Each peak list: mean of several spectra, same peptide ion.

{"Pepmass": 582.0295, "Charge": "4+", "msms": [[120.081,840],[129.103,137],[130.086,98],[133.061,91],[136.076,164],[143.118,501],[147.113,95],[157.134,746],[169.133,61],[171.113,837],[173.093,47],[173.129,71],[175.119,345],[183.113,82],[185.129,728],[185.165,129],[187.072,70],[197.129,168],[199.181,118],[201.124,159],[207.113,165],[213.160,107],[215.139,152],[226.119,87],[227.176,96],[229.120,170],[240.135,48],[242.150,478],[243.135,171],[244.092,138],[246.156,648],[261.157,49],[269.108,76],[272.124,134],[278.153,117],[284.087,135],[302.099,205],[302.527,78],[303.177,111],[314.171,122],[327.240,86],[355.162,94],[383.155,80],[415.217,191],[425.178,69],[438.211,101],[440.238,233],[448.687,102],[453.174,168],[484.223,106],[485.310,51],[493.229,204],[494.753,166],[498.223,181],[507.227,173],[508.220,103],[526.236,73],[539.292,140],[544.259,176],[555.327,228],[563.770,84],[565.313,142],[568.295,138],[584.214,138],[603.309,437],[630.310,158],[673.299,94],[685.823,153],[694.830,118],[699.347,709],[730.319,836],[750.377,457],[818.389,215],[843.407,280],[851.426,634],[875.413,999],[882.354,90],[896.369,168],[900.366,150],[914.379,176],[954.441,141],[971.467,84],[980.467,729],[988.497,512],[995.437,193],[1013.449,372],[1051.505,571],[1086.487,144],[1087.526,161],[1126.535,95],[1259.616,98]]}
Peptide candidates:
  LGNC[Carbamidomethyl]HSSGTVILDQLGEEHMK (firm, 99%)
Monoisotopic mass: 2324.0889 Da
Matched intensity: 27%
Cleavages seen: 13 of 20
From protein: Phosphopentomutase (deoB, P0A6K6)
Organism: Escherichia coli
Stretches of unproven order: L1-G2, N3-T9
Assigned peaks:
171.113: b2+
730.319: y6+
143.118: a2+
1013.449: b10+
843.407: y7+
818.389: b16-NH3++
995.437: b10-H2O+
415.217: y3+
498.223: b10-H2O++
544.259: y4+
914.379: b9+
507.227: b10++
896.369: b9-H2O+
453.174: internal GEEH
1086.487: y9+
954.441: y8-NH3+
129.103: y1-H2O+
278.153: y2+
448.687: b9-H2O++
130.086: y1-NH3+
1126.535: b11+
147.113: y1+
673.299: y5+
563.770: b11++
971.467: y8+

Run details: Species: Escherichia coli. Acquired with HCD fragmentation.